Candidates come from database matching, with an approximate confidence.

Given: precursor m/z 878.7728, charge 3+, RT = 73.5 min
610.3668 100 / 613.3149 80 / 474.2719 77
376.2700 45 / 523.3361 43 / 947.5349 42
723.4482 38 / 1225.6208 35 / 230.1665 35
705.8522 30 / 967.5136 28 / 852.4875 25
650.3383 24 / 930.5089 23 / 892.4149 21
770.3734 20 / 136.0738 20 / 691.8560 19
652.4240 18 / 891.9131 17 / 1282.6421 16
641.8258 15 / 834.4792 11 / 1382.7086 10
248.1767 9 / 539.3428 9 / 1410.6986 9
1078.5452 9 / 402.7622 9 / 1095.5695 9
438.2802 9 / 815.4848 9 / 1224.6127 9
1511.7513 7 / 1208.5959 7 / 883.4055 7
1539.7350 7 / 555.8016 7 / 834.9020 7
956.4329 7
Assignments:
Imm-Y	136.07
tag ion	230.17
y1	376.27
b6(2+)	474.27
y2	523.34
b3-NH3	539.34
b7(2+)	555.80
y3	610.37
b8(2+)	613.31
b9(2+)	641.83
b4-NH3	652.42
b10(2+)	705.85
y4	723.45
b11(2+)	770.37
b5-NH3	815.48
y5-H2O	834.48
y5	852.49
b13-NH3(2+)	883.41
b13(2+)	891.91
b13(2+) isotope	892.41
b6-NH3	930.51
b6	947.53
b14(2+)	956.43
y6	967.51
y7-NH3	1078.55
y7	1095.57
b8-NH3	1208.60
y8	1224.61
b8	1225.62
b9	1282.64
a10	1382.71
b10	1410.70
a11	1511.75
b11	1539.74
Top candidate: (tmt)-VRALYDYDGQEQDELSFK(tmt) 99%
Mods: a TMT 6/10/11-plex tag on the N-terminus and a TMT 6/10/11-plex tag on K18
Calculated monoisotopic mass: 2633.3379 Da
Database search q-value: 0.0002
Protein match: Protein kinase C and casein kinase substrate in neurons protein 1 (Pacsin1, Q61644)
Residues: 387-404
Neutral mass: 2633.297 Da
Stretches of unproven order: V1-D6

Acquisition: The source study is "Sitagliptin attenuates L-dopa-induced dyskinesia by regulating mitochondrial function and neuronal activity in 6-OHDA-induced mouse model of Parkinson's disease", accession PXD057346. Sample organism: Mus musculus. The study tests whether sitagliptin, an antidiabetic drug, reduces L-dopa-induced dyskinesia in a mouse model of Parkinson's disease made by unilateral 6-OHDA lesion. Lesioned mice received L-dopa with vehicle or with sitagliptin for 11 days, and striatal proteomes were compared by TMT 11-plex labelling with high-pH fractionation. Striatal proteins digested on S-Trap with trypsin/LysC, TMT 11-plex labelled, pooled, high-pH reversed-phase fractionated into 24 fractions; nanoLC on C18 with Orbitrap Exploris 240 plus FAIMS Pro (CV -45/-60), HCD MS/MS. Recorded for this sample: run type: fraction series; material: striatum; mixed conditions: vehicle + L-dopa and sitagliptin + L-dopa; fraction: fraction 11. Peptides were generated by digestion with trypsin. Spectra were acquired by HCD fragmentation; the instrument was Orbitrap Exploris 240.